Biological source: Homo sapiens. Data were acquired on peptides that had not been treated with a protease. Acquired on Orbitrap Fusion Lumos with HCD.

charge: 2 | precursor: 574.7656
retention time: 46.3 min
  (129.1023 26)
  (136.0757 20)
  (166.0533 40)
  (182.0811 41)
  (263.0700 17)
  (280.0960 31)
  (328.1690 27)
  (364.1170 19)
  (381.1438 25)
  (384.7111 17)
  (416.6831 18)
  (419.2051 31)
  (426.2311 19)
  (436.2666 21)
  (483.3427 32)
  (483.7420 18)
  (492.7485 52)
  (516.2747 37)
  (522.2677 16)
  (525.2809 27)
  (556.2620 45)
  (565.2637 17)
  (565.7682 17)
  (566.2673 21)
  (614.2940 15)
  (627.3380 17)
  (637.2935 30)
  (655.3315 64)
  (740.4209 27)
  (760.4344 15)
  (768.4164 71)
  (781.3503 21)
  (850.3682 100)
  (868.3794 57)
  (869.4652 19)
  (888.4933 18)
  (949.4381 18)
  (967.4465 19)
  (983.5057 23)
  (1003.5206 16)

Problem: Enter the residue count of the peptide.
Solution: Number of residues: 11.

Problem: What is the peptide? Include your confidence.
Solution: HAVDVDSGSVY
Chance of being right: 99%

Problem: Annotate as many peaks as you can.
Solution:
136.0757	Y immonium
182.0811	y(1)
522.2677	b(5)
637.2935	b(6)
781.3503	b(8)
850.3682	b(9)-H2O
868.3794	b(9)
949.4381	b(10)-H2O
967.4465	b(10)